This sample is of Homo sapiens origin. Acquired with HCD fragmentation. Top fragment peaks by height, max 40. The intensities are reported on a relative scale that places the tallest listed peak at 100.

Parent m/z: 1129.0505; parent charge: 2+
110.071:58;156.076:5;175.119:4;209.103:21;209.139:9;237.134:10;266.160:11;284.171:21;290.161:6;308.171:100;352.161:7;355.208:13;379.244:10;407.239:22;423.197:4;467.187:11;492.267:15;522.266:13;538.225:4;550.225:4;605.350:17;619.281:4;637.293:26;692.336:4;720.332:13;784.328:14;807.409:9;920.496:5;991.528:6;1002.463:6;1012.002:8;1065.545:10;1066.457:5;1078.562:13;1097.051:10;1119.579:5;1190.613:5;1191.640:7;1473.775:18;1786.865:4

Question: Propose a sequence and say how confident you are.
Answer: VAHVDDM(ox)PNALSALSDLHAHK (prob. 0.99)

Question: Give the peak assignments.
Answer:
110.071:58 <imm(H)>;156.076:5 <?>;175.119:4 <?>;209.103:21 <int. AH>;209.139:9 <int. HV-CO>;237.134:10 <int. HV>;266.160:11 <y2-H2O+>;284.171:21 <y2+>;290.161:6 <b3-H2O+>;308.171:100 <b3+>;352.161:7 <int. HVD>;355.208:13 <y3+>;379.244:10 <a4+>;407.239:22 <b4+>;423.197:4 <int. AHVD>;467.187:11 <int. HVDD>;492.267:15 <y4+>;522.266:13 <b5+>;538.225:4 <?>;550.225:4 <?>;605.350:17 <y5+>;619.281:4 <b6-H2O+>;637.293:26 <b6+>;692.336:4 <?>;720.332:13 <b7-CH4SO+>;784.328:14 <b7+>;807.409:9 <y7+>;920.496:5 <y8+>;991.528:6 <y9+>;1002.463:6 <b10-CH4SO+>;1012.002:8 <?>;1065.545:10 <?>;1066.457:5 <b10+>;1078.562:13 <y10+>;1097.051:10 <parent-CH4SO++>;1119.579:5 <?>;1190.613:5 <?>;1191.640:7 <y11+>;1473.775:18 <y14+>;1786.865:4 <y17-CH4SO+>

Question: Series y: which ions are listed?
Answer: y2, y3, y4, y5, y7, y8, y9, y10, y11 and y14.

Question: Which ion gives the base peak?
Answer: Identity of m/z 308.171: b3+ - the first 3 residues (VAH), charge 1+.